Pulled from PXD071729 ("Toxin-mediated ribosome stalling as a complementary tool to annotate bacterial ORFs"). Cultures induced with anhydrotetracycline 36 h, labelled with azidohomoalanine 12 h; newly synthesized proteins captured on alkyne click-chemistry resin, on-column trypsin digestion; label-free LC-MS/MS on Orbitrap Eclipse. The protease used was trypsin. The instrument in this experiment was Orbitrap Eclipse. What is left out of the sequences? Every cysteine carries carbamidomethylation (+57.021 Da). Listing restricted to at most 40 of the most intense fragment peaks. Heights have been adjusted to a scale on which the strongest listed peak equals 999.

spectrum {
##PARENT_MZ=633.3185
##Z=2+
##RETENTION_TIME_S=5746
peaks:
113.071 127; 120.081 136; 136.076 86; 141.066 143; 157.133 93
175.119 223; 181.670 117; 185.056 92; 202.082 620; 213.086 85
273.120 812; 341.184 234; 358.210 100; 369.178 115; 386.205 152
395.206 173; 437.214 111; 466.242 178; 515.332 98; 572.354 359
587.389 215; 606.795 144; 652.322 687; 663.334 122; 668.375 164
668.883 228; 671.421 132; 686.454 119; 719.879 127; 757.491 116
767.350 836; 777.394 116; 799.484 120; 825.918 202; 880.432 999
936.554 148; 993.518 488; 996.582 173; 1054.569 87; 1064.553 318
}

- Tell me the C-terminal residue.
  Arginine, written R.

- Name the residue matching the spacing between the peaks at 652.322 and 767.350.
  It works out to 115.028, which fits aspartate (D) (residue mass 115.027).

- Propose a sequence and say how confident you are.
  {"SNALLDWAYGR": "almost certain, 99%"}

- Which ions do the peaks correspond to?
  y7	880.432
y6	767.350
b3	273.120
y5	652.322
b2	202.082
y8	993.518
y9	1064.553
y1	175.119
y4	466.242
y3	395.206
b4	386.205
b4-NH3	369.178
a4	358.210
b2-NH3	185.056
Y immonium	136.076
Another precursor seems to contribute: LADGTVVITGATGAVGGVLAR/3 at m/z 633.36, with y5 515.332, y6 572.354, y7 671.421, y9 799.484